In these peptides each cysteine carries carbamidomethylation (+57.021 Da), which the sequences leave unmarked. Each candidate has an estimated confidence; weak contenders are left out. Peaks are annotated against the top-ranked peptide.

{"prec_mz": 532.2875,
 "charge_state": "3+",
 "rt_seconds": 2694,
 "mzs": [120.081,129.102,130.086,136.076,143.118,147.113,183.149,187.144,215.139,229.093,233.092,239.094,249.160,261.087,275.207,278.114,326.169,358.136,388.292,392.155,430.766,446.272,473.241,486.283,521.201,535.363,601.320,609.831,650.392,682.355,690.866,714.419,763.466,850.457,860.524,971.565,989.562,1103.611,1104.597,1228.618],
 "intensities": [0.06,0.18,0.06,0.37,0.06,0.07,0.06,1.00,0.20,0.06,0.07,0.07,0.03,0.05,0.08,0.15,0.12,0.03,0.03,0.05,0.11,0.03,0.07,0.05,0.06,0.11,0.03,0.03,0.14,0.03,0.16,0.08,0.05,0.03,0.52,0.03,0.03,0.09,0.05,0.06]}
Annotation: 147.113 y(1) | 275.207 y(2) | 388.292 y(3) | 535.363 y(4) | 650.392 y(5) | 763.466 y(6) | 860.524 y(7) | 430.766 y(7) 2+ | 989.562 y(8) | 1103.611 y(9) | 690.866 y(11) 2+ | 215.139 b(2) | 129.102 y(1)-H2O | 130.086 y(1)-NH3 | 971.565 y(8)-H2O | 486.283 y(8)-H2O 2+ | 682.355 y(11)-NH3 2+ | 187.144 a(2) | 229.093 internal NN | 278.114 internal YN | 326.169 internal PID | 358.136 internal NNQ[+0.9840] | 392.155 internal YNN | 473.241 internal PIDF | 521.201 internal YNNQ[+0.9840] | 714.419 internal PIDFLK | 120.081 imm F | 136.076 imm Y
Peptide matches: {"TLYNNQ[+0.9840]PIDFLKK": 0.80, "TLYNN[+0.9840]QPIDFLKK": 0.15}
Positional isomers that this scan does not fully resolve.

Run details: The origin of the sample is Homo sapiens. Proteins were digested with trypsin. The fragmentation method was HCD.